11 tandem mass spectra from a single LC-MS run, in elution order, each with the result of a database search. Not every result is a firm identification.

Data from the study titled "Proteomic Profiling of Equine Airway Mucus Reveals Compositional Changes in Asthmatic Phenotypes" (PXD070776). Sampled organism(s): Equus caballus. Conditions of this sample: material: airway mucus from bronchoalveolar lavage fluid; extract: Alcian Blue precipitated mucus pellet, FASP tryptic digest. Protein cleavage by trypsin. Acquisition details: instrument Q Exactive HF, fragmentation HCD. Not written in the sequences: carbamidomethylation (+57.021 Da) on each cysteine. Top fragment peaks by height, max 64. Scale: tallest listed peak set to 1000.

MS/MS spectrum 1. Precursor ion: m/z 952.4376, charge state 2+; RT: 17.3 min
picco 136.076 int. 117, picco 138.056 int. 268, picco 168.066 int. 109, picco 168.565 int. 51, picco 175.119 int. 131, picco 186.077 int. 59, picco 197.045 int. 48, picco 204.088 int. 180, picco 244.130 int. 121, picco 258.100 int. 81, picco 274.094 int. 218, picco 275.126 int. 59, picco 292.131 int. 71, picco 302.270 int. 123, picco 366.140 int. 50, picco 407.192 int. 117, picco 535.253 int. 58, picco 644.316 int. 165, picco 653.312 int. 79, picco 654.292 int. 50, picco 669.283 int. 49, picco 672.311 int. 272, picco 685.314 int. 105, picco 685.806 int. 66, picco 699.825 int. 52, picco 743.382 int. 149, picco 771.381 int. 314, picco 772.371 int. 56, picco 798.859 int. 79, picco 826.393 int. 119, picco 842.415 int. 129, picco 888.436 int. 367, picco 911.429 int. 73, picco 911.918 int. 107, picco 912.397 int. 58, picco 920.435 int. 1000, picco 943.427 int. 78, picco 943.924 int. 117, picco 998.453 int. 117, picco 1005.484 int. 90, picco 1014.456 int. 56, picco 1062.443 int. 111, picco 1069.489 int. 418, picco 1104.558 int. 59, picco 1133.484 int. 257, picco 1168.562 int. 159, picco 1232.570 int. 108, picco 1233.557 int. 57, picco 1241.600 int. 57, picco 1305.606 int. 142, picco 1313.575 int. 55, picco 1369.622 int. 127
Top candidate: SGVYQHVAGDM(ox)M(ox)GGHAVR
How sure: 90%
Lower-ranked matches: none
PTMs: oxidation on M11 and oxidation on M12 | Molecular formula: C78H122N26O26S2 | Precursor error: +7.4 ppm | Measured neutral mass: 1902.861 Da | Order taken from the database: S1-V3, G9-D10, M11-V17
Annotated peaks: 136.076 -> immonium Y, 175.119 -> y1, 244.130 -> b3, 407.192 -> b4, 535.253 -> b5, 644.316 -> a6, 653.312 -> y13-CH4SO(2+), 654.292 -> b6-H2O, 672.311 -> b6, 685.314 -> y13(2+), 743.382 -> a7, 771.381 -> b7, 842.415 -> b8, 920.435 -> precursor-CH4SO(2+), 943.427 -> precursor-H2O(2+), 943.924 -> precursor-NH3(2+), 998.453 -> y10-CH4SO, 1014.456 -> b10, 1062.443 -> y10, 1069.489 -> y11-CH4SO, 1133.484 -> y11, 1168.562 -> y12-CH4SO, 1305.606 -> y13-CH4SO, 1369.622 -> y13

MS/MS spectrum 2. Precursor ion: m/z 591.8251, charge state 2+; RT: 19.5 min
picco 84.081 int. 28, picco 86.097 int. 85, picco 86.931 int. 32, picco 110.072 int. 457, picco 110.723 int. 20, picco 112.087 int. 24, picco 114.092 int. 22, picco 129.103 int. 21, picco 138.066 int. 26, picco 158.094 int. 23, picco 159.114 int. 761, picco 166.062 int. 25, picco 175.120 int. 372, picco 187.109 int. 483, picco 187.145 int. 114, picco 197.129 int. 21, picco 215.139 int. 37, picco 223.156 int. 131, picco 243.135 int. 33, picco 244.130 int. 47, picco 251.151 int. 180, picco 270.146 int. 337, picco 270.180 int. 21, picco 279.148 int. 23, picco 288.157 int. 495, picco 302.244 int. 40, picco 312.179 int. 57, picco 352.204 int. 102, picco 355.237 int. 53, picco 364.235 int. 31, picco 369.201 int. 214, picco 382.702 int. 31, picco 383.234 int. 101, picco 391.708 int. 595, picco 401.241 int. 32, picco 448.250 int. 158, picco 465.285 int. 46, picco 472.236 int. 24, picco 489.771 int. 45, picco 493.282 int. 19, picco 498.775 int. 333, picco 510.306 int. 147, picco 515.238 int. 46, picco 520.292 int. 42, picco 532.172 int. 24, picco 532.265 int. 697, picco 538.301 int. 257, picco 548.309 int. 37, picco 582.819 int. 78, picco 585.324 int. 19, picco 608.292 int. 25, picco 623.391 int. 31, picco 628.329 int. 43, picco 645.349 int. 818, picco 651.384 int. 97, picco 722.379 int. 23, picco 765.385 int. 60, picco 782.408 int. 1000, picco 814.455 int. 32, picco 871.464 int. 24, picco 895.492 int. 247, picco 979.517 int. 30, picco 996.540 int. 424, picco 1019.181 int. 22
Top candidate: SVTLHIYGHR
How sure: 99%
Lower-ranked matches: none
PTMs: none | Molecular formula: C53H83N17O14 | Precursor error: +4.3 ppm | Measured neutral mass: 1181.636 Da | Order taken from the database: none
Annotated peaks: 86.097 -> immonium L/I, 110.072 -> immonium H, 112.087 -> immonium R-NH3, 158.094 -> y1-NH3, 159.114 -> a2, 175.120 -> y1, 187.109 -> b2, 187.145 -> internal-TL-CO, 197.129 -> internal-TL-H2O, 215.139 -> internal-TL, 223.156 -> internal-LH-CO, 251.151 -> internal-LH, 270.146 -> b3-H2O, 288.157 -> b3, 312.179 -> y2, 364.235 -> internal-LHI, 369.201 -> y3, 383.234 -> b4-H2O, 391.708 -> y6(2+), 401.241 -> b4, 448.250 -> y7(2+), 465.285 -> internal-TLHI, 489.771 -> y8-H2O(2+), 498.775 -> y8(2+), 510.306 -> a5, 515.238 -> y4-NH3, 520.292 -> b5-H2O, 532.265 -> y4, 538.301 -> b5, 548.309 -> y9(2+), 582.819 -> precursor-H2O(2+), 623.391 -> a6, 628.329 -> y5-NH3, 645.349 -> y5, 651.384 -> b6, 765.385 -> y6-NH3, 782.408 -> y6, 814.455 -> b7, 871.464 -> b8, 895.492 -> y7, 979.517 -> y8-NH3, 996.540 -> y8

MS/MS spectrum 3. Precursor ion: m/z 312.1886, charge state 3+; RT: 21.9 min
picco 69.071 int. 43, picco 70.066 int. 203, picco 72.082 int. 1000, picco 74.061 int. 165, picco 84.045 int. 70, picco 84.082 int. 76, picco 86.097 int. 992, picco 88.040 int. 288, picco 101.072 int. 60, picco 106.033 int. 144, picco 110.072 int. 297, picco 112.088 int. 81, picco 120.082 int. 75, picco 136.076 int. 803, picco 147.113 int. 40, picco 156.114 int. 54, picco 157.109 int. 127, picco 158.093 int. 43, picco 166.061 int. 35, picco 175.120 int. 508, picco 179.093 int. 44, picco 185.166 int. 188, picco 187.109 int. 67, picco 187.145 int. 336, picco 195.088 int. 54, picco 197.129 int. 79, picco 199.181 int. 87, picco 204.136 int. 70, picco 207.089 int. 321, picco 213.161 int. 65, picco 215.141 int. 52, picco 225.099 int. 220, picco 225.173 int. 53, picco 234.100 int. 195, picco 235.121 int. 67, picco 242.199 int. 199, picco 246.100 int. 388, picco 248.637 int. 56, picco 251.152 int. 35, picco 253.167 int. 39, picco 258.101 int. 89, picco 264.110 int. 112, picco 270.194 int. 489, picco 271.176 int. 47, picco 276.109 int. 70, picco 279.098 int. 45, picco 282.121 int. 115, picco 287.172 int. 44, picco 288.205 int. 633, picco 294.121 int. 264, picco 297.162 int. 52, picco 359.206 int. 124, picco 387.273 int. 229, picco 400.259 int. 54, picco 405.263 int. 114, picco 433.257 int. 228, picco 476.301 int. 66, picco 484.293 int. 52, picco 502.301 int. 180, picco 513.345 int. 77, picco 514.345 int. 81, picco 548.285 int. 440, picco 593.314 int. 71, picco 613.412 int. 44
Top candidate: RLYDVIR
How sure: 99%
Lower-ranked matches: none
PTMs: none | Molecular formula: C42H71N13O11 | Precursor error: +4.7 ppm | Measured neutral mass: 933.544 Da | Order taken from the database: R1-L2
Annotated peaks: 72.082 -> immonium V, 86.097 -> immonium L/I, 88.040 -> immonium D, 112.088 -> immonium R-NH3, 136.076 -> immonium Y, 157.109 -> y1-H2O, 158.093 -> y1-NH3, 175.120 -> y1, 185.166 -> internal-VI-CO, 213.161 -> internal-VI, 242.199 -> a2, 253.167 -> b2-NH3, 270.194 -> b2, 271.176 -> y2-NH3, 279.098 -> internal-YD, 288.205 -> y2, 387.273 -> y3, 405.263 -> a3, 433.257 -> b3, 484.293 -> y4-H2O, 502.301 -> y4, 548.285 -> b4

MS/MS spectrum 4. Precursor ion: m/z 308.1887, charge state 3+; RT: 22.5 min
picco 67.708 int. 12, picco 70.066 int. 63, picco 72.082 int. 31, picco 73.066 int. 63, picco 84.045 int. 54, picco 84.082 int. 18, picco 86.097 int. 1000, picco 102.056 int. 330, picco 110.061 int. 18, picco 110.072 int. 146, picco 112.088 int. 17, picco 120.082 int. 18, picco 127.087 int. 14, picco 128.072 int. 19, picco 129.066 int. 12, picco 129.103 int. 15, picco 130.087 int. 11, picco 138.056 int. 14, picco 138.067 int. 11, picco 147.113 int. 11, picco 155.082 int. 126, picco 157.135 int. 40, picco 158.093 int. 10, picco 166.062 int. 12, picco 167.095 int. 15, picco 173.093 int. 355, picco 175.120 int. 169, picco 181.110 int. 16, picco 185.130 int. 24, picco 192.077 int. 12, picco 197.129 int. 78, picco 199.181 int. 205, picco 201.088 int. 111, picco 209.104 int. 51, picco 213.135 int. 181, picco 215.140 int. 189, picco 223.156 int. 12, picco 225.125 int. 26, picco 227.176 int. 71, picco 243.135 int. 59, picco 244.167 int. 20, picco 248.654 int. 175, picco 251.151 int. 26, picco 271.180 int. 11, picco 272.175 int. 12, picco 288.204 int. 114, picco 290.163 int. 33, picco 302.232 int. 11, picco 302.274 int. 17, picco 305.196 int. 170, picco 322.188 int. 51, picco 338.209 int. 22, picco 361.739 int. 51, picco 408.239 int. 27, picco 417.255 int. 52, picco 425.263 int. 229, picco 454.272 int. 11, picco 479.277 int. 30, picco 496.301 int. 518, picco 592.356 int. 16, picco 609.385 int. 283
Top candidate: AELLAHLR
How sure: 99%
Lower-ranked matches: none
PTMs: none | Molecular formula: C41H71N13O11 | Precursor error: +5.1 ppm | Measured neutral mass: 921.544 Da | Order taken from the database: A1-E2
Annotated peaks: 84.045 -> immonium E-H2O, 86.097 -> immonium L/I, 102.056 -> immonium E, 110.072 -> immonium H, 112.088 -> immonium R-NH3, 157.135 -> internal-LA-CO, 158.093 -> y1-NH3, 173.093 -> a2, 175.120 -> y1, 181.110 -> internal-AH-CO, 185.130 -> internal-LA, 199.181 -> internal-LL-CO, 201.088 -> b2, 209.104 -> internal-AH, 213.135 -> y3(2+), 215.140 -> internal-EL-CO, 223.156 -> internal-HL-CO, 225.125 -> internal-EL-H2O, 227.176 -> internal-LL, 243.135 -> internal-EL, 248.654 -> y4(2+), 251.151 -> internal-HL, 271.180 -> y2-NH3, 288.204 -> y2, 305.196 -> y5(2+), 322.188 -> internal-LAH, 361.739 -> y6(2+), 408.239 -> y3-NH3, 417.255 -> y7-H2O(2+), 425.263 -> y3, 479.277 -> y4-NH3, 496.301 -> y4, 592.356 -> y5-NH3, 609.385 -> y5

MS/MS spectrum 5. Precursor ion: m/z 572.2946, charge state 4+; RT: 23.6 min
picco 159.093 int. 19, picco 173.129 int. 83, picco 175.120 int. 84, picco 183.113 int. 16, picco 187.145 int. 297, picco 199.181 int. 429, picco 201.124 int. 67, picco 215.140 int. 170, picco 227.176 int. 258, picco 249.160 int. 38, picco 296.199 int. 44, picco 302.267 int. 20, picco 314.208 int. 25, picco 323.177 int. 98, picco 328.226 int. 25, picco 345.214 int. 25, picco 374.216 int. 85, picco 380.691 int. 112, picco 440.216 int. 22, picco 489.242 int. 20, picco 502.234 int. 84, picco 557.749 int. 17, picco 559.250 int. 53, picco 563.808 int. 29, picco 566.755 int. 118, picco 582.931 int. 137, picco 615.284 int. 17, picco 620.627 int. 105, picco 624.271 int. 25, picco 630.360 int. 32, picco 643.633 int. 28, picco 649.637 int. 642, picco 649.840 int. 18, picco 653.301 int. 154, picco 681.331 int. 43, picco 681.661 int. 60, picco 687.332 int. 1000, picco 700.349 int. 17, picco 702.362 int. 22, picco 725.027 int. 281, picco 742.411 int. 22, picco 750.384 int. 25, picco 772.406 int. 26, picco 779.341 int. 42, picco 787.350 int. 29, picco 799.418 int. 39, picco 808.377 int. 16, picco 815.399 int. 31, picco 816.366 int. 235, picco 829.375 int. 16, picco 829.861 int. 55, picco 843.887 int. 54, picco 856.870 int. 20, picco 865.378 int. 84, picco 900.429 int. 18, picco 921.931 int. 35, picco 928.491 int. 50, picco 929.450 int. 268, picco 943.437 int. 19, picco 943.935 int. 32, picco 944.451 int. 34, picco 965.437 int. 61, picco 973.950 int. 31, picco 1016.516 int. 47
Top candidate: ILISLATGNRDEGGEDRDQAR
How sure: 99%
Lower-ranked matches: none
PTMs: none | Molecular formula: C92H156N32O36 | Precursor error: +5.8 ppm | Measured neutral mass: 2285.149 Da | Order taken from the database: T7-R10, G13-E15, Q19-A20
Annotated peaks: 173.129 -> internal-IS-CO, 175.120 -> y1, 183.113 -> internal-IS-H2O, 199.181 -> a2, 201.124 -> internal-IS, 227.176 -> b2, 296.199 -> internal-LIS-H2O, 314.208 -> internal-LIS, 323.177 -> y5(2+), 374.216 -> y3, 380.691 -> y6(2+), 489.242 -> y4, 502.234 -> y9(2+), 557.749 -> y10-H2O(2+), 559.250 -> y15(3+), 566.755 -> y10(2+), 582.931 -> y16(3+), 620.627 -> y17(3+), 624.271 -> y11(2+), 649.637 -> y18(3+), 687.332 -> y19(3+), 725.027 -> y20(3+), 779.341 -> y14-NH3(2+), 829.375 -> y15-H2O(2+), 829.861 -> y15-NH3(2+), 865.378 -> y16-NH3(2+), 921.931 -> y17-NH3(2+), 965.437 -> y18-NH3(2+), 973.950 -> y18(2+)

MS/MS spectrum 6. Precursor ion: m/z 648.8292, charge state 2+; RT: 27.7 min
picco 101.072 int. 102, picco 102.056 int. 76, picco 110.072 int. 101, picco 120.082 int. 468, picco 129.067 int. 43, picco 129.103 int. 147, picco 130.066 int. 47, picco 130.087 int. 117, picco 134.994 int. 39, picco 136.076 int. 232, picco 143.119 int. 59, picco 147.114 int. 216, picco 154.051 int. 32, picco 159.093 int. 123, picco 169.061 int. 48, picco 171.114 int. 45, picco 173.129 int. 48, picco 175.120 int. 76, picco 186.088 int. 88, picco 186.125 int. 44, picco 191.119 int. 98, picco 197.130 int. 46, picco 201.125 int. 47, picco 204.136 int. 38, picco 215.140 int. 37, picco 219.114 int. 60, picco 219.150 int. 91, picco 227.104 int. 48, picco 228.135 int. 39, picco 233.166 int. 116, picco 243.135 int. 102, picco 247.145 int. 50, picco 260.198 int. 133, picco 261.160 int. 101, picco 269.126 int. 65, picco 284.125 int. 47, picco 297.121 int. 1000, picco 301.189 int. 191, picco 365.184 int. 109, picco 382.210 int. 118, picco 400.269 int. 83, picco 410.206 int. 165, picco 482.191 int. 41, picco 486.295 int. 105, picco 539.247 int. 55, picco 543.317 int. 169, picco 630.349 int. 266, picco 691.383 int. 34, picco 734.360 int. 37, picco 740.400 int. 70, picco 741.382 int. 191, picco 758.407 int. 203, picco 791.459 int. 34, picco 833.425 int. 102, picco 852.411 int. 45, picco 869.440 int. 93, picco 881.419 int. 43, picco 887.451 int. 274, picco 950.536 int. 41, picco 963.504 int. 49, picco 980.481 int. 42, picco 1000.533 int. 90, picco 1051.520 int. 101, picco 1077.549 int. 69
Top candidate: LFVALQGCM(ox)NK
How sure: 45%
Lower-ranked matches: anything else [55%]
Measured neutral mass: 1295.644 Da
Annotated peaks: 101.072 -> immonium Q, 120.082 -> immonium F, 129.103 -> y1-H2O, 130.087 -> y1-NH3, 147.114 -> y1, 233.166 -> a2, 261.160 -> b2

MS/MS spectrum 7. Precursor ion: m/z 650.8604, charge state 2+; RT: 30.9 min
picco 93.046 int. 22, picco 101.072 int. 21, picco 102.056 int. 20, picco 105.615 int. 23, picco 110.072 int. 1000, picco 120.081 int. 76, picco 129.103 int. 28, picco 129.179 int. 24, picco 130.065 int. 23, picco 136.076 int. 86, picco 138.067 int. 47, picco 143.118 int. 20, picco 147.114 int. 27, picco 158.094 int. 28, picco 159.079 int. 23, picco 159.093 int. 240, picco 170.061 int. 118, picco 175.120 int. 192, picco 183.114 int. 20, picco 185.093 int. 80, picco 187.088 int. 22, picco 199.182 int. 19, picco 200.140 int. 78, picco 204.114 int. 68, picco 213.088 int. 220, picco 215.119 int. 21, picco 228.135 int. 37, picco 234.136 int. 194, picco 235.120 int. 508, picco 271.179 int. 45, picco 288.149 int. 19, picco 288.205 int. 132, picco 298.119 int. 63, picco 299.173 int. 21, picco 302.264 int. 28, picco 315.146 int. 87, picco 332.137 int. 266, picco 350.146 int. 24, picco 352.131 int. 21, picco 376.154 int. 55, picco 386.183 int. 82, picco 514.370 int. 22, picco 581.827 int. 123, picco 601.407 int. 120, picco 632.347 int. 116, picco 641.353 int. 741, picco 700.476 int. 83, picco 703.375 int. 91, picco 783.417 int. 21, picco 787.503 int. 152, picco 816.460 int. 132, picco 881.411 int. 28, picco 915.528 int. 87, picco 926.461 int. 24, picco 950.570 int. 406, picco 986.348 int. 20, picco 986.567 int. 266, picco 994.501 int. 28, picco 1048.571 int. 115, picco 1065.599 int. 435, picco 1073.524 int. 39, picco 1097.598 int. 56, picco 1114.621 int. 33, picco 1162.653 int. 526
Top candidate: WQAVLAQTDLR
How sure: 99%
Lower-ranked matches: none
PTMs: none | Molecular formula: C58H93N17O17 | Precursor error: +9.8 ppm | Measured neutral mass: 1299.706 Da | Order taken from the database: A6-D9
Annotated peaks: 101.072 -> immonium Q, 158.094 -> y1-NH3, 159.093 -> immonium W, 175.120 -> y1, 271.179 -> y2-NH3, 288.205 -> y2, 298.119 -> b2-NH3, 299.173 -> internal-QAV, 315.146 -> b2, 386.183 -> b3, 703.375 -> y6, 816.460 -> y7, 915.528 -> y8, 986.567 -> y9, 1097.598 -> y10-NH3, 1114.621 -> y10
Probably mixed in: HPDYSVSLLLR, 2+, precursor 650.36. Ions: 235.120 -> b2, 350.146 -> b3, 514.370 -> y4, 601.407 -> y5, 700.476 -> y6, 787.503 -> y7, 950.570 -> y8, 1065.599 -> y9, 1162.653 -> y10

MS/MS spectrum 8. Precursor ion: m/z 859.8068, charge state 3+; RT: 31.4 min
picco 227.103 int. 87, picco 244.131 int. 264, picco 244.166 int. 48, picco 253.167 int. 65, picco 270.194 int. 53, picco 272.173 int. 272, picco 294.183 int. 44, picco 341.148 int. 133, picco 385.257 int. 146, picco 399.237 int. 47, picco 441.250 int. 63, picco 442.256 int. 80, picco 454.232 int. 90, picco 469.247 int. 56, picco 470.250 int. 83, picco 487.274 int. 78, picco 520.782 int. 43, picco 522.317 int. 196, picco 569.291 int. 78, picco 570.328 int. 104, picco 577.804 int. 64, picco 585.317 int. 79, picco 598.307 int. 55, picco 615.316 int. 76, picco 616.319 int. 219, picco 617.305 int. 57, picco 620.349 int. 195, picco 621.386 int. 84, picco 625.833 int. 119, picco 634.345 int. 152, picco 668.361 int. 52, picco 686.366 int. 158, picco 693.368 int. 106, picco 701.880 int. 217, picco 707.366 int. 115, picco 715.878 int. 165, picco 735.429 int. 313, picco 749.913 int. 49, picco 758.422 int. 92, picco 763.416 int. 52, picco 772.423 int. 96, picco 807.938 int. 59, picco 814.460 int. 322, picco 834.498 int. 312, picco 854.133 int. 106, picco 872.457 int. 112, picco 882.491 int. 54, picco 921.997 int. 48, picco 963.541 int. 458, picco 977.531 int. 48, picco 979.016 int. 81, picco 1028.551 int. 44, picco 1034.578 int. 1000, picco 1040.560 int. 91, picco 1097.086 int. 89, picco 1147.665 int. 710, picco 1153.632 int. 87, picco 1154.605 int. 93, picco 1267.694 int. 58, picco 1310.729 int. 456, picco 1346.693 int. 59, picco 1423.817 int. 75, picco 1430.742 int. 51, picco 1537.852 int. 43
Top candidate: LREWTKPENLYLAEVNVHLPR
How sure: 99%
Lower-ranked matches: none
PTMs: none | Molecular formula: C118H185N33O32 | Precursor error: +4.7 ppm | Measured neutral mass: 2576.399 Da | Order taken from the database: L1-R2, P7-E8, P20-R21
Annotated peaks: 227.103 -> internal-PE, 253.167 -> b2-NH3, 270.194 -> b2, 272.173 -> y2, 341.148 -> internal-PEN, 385.257 -> y3, 399.237 -> b3, 454.232 -> internal-PENL, 520.782 -> b8(2+), 522.317 -> y4, 569.291 -> b9-NH3(2+), 577.804 -> b9(2+), 585.317 -> b4, 621.386 -> y5, 625.833 -> b10-NH3(2+), 634.345 -> b10(2+), 668.361 -> b5-H2O, 686.366 -> b5, 707.366 -> b11-NH3(2+), 715.878 -> b11(2+), 735.429 -> y6, 763.416 -> b12-H2O(2+), 772.423 -> b12(2+), 807.938 -> b13(2+), 814.460 -> b6, 834.498 -> y7, 854.133 -> precursor-NH3(3+), 872.457 -> b14(2+), 921.997 -> b15(2+), 963.541 -> y8, 979.016 -> b16(2+), 1028.551 -> b17(2+), 1034.578 -> y9, 1040.560 -> b8, 1097.086 -> b18(2+), 1147.665 -> y10, 1153.632 -> b19(2+), 1154.605 -> b9, 1267.694 -> b10, 1310.729 -> y11, 1423.817 -> y12, 1430.742 -> b11, 1537.852 -> y13

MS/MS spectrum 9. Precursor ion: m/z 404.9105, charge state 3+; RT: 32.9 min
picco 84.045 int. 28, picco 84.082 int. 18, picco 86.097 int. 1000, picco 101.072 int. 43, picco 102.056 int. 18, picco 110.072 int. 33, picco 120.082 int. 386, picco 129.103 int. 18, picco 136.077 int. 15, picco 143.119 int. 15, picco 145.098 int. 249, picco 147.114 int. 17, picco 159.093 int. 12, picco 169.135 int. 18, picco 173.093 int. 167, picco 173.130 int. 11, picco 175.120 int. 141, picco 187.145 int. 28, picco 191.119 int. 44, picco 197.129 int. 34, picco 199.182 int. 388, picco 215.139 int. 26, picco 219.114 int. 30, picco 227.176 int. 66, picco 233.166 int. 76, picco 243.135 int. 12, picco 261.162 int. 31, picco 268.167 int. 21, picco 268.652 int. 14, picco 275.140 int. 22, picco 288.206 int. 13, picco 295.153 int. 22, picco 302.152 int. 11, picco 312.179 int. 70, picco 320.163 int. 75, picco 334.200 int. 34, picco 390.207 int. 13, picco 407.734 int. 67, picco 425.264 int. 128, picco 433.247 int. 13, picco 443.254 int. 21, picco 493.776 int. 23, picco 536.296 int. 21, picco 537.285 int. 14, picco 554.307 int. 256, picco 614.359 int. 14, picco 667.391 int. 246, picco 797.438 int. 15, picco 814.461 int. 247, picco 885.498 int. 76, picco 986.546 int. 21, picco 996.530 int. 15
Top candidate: LITAFLELHR
How sure: 99%
Lower-ranked matches: none
PTMs: none | Molecular formula: C57H93N15O14 | Precursor error: +5.8 ppm | Measured neutral mass: 1211.710 Da | Order taken from the database: none
Annotated peaks: 84.045 -> immonium E-H2O, 86.097 -> immonium L/I, 102.056 -> immonium E, 110.072 -> immonium H, 120.082 -> immonium F, 145.098 -> internal-TA-CO, 173.093 -> internal-TA, 175.120 -> y1, 187.145 -> internal-IT-CO, 191.119 -> internal-AF-CO, 197.129 -> internal-IT-H2O, 199.182 -> a2, 215.139 -> internal-IT, 219.114 -> internal-AF, 227.176 -> b2, 233.166 -> internal-FL-CO, 243.135 -> internal-LE, 261.162 -> internal-FL, 268.652 -> y4-H2O(2+), 295.153 -> y2-NH3, 302.152 -> internal-TAF-H2O, 312.179 -> y2, 320.163 -> internal-TAF, 334.200 -> y5(2+), 390.207 -> internal-FLE, 407.734 -> y6(2+), 425.264 -> y3, 433.247 -> internal-ITAF, 443.254 -> y7(2+), 493.776 -> y8(2+), 536.296 -> y4-H2O, 537.285 -> y4-NH3, 554.307 -> y4, 667.391 -> y5, 797.438 -> y6-NH3, 814.461 -> y6, 885.498 -> y7, 986.546 -> y8

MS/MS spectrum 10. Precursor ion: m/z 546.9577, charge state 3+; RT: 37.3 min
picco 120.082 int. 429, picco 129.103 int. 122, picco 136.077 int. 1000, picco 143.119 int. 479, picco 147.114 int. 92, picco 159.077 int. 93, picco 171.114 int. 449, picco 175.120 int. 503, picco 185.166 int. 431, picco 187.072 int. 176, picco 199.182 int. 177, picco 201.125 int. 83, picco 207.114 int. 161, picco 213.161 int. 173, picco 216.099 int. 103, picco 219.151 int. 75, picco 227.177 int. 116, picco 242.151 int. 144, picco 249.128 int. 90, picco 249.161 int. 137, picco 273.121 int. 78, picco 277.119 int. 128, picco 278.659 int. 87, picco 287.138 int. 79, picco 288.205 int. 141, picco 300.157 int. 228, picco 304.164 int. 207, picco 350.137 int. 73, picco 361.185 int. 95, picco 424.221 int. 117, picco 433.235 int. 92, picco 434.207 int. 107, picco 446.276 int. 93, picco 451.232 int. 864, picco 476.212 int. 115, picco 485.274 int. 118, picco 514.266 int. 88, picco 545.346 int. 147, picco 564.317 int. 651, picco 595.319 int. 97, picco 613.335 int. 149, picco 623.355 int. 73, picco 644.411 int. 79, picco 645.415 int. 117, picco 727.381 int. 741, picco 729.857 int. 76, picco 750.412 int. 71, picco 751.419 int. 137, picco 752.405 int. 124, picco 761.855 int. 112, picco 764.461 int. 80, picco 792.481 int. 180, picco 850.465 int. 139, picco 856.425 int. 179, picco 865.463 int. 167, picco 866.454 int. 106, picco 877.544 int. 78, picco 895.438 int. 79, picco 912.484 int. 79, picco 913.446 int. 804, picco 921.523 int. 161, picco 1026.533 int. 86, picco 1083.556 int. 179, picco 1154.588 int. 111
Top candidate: LVGSQAGLGEYLFER
How sure: 99%
Lower-ranked matches: none
PTMs: none | Molecular formula: C74H115N19O23 | Precursor error: +6.1 ppm | Measured neutral mass: 1637.851 Da | Order taken from the database: L1-V2, G3-Q5
Annotated peaks: 120.082 -> immonium F, 136.077 -> immonium Y, 143.119 -> internal-GL-CO, 159.077 -> internal-GE-CO, 171.114 -> internal-GL, 175.120 -> y1, 185.166 -> a2, 187.072 -> internal-GE, 213.161 -> b2, 216.099 -> internal-SQ, 242.151 -> internal-AGL, 273.121 -> internal-GSQ, 277.119 -> internal-FE, 287.138 -> y2-NH3, 300.157 -> internal-LGE, 304.164 -> y2, 350.137 -> internal-GEY, 434.207 -> y3-NH3, 451.232 -> y3, 485.274 -> b5, 564.317 -> y4, 595.319 -> b7-H2O, 613.335 -> b7, 727.381 -> y5, 856.425 -> y6, 895.438 -> y7-H2O, 912.484 -> b10, 913.446 -> y7, 1026.533 -> y8, 1083.556 -> y9, 1154.588 -> y10

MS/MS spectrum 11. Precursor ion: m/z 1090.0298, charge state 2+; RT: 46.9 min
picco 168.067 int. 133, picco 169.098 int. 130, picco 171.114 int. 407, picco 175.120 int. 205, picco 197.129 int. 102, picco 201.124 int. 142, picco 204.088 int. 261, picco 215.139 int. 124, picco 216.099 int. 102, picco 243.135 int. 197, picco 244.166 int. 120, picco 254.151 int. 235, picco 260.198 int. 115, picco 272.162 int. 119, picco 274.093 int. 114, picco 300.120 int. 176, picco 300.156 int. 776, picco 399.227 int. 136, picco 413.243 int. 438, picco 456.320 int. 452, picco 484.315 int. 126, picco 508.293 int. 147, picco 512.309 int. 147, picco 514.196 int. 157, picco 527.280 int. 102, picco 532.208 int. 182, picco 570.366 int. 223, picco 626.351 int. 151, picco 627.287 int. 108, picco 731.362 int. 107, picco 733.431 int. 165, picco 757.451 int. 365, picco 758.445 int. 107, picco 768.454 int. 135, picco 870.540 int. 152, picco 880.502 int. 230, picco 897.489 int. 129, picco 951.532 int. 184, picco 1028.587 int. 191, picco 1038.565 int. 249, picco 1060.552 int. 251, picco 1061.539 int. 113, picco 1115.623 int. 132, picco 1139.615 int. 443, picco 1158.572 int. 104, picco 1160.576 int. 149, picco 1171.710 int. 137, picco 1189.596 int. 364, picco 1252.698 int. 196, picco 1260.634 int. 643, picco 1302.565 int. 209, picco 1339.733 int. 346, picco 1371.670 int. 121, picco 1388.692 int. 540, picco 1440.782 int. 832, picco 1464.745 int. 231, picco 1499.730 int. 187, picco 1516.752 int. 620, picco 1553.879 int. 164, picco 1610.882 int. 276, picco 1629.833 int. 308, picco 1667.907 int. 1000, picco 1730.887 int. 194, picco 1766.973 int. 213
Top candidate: ESTMTLQQAEYEFLSFVR
How sure: 99%
Lower-ranked matches: none
PTMs: none | Molecular formula: C97H147N23O32S | Precursor error: +6.8 ppm | Measured neutral mass: 2178.045 Da | Order taken from the database: E1-M4, E12-L14, S15-V17
Annotated peaks: 175.120 -> y1, 300.120 -> b3-H2O, 508.293 -> y4, 532.208 -> b5-H2O, 897.489 -> y7, 1060.552 -> y8, 1189.596 -> y9, 1260.634 -> y10, 1371.670 -> y11-NH3, 1388.692 -> y11, 1499.730 -> y12-NH3, 1516.752 -> y12, 1629.833 -> y13, 1730.887 -> y14